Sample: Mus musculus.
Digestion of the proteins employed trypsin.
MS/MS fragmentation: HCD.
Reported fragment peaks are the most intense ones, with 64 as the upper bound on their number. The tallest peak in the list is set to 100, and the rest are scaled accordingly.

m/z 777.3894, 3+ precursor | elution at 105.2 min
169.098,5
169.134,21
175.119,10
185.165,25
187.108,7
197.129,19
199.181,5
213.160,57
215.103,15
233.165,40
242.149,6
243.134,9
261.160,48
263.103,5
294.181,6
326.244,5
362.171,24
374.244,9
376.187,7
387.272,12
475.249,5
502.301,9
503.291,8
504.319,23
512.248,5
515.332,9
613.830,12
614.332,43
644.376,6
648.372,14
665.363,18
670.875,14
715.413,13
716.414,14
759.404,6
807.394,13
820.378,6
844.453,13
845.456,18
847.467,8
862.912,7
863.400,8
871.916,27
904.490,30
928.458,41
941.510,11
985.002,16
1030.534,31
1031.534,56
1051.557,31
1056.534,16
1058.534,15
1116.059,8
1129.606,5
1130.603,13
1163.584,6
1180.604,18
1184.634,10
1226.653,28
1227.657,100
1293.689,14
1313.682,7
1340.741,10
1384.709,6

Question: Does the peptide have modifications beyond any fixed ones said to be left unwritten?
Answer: Modifications to report: none.

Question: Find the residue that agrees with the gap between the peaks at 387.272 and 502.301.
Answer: They sit 115.029 apart, and that matches aspartate (D) (residue mass 115.027).

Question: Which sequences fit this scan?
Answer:
#1 VDFLIENDAEKDYLYDVLR (confidence 99%)

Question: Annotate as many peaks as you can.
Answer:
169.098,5 none
169.134,21 none
175.119,10 y1
185.165,25 none
187.108,7 a2
197.129,19 none
199.181,5 none
213.160,57 none
215.103,15 b2
233.165,40 none
242.149,6 none
243.134,9 none
261.160,48 none
263.103,5 none
294.181,6 none
326.244,5 none
362.171,24 b3
374.244,9 internal FLI
376.187,7 internal DFL
387.272,12 y3
475.249,5 none
502.301,9 y4
503.291,8 internal FLIE
504.319,23 none
512.248,5 none
515.332,9 none
613.830,12 none
614.332,43 none
644.376,6 none
648.372,14 none
665.363,18 y5
670.875,14 none
715.413,13 none
716.414,14 none
759.404,6 none
807.394,13 y13²⁺
820.378,6 none
844.453,13 none
845.456,18 none
847.467,8 none
862.912,7 y14-H2O²⁺
863.400,8 y14-NH3²⁺
871.916,27 y14²⁺
904.490,30 none
928.458,41 y15²⁺
941.510,11 y7
985.002,16 y16²⁺
1030.534,31 none
1031.534,56 none
1051.557,31 none
1056.534,16 y8
1058.534,15 y17²⁺
1116.059,8 none
1129.606,5 none
1130.603,13 none
1163.584,6 none
1180.604,18 none
1184.634,10 y9
1226.653,28 none
1227.657,100 none
1293.689,14 none
1313.682,7 y10
1340.741,10 none
1384.709,6 y11
Likely interfering peptide: VLLPVWEAEGLGLR/2 at m/z 776.45, with 213.160 [b2], 326.244 [b3], 515.332 [y5], 644.376 [y6], 715.413 [y7], 844.453 [y8], 1030.534 [y9], 1129.606 [y10], 1226.653 [y11]